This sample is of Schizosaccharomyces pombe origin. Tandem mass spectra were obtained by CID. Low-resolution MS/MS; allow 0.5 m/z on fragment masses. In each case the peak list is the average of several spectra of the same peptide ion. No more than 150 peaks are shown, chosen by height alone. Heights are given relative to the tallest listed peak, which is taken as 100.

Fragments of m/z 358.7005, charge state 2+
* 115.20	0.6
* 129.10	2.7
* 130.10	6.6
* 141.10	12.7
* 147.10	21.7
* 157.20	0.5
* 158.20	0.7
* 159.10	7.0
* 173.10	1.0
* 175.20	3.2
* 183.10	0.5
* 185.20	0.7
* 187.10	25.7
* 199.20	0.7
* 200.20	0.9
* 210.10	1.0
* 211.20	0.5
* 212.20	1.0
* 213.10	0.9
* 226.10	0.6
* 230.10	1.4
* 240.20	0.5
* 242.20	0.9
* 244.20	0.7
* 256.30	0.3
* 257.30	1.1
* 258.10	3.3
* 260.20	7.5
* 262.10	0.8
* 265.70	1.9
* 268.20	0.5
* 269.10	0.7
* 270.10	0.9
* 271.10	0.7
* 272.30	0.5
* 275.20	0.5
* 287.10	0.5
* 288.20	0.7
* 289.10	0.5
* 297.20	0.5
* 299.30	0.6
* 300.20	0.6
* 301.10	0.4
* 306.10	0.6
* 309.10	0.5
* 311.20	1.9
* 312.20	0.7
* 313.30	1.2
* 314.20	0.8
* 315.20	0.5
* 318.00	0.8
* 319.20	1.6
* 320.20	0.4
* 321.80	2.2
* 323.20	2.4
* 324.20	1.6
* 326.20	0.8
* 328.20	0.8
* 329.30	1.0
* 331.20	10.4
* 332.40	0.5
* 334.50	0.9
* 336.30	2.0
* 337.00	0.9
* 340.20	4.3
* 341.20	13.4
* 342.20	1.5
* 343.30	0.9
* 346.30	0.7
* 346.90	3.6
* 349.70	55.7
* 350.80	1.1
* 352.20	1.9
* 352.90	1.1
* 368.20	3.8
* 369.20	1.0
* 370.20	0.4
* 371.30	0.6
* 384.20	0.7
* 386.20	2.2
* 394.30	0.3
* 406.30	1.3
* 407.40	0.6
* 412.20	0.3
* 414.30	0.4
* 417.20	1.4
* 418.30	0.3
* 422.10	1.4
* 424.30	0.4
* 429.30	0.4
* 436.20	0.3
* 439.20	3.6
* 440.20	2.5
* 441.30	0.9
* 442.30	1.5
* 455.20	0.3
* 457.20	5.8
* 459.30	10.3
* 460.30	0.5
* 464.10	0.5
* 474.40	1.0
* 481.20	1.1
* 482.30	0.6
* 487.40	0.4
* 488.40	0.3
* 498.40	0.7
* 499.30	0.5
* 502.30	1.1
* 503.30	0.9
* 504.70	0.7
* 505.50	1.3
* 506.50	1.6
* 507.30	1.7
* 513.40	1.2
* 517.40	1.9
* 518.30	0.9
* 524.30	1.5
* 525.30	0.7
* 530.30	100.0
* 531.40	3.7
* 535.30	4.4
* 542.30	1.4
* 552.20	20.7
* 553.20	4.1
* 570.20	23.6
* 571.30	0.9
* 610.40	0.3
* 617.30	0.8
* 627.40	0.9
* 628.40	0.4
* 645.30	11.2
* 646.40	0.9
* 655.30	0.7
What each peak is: y5 = 530.30, parent-H2O 2+ = 349.70, b2 = 187.10, b6 = 570.20, y1 = 147.10, b6-H2O = 552.20, y6 = 645.30, y3 = 331.20, y4 = 459.30, y2 = 260.20, a2 = 159.10, y1-NH3 = 130.10, b5 = 457.20, b4-H2O = 368.20, y5 13C = 531.40, b5-H2O = 439.20, b3 = 258.10, y1-H2O = 129.10, y6 2+ = 323.20, b4 = 386.20, b4-H2O 13C = 369.20, b6 13C = 571.30, y6 13C = 646.40, y4 13C = 460.30
Rank 1: ADAQAIK (very high, 99%)
Mods: none
Formula: C30H53N9O11
Calculated monoisotopic mass: 715.3865 Da
Share of listed intensity explained: 71%
Bond coverage: 6 of 6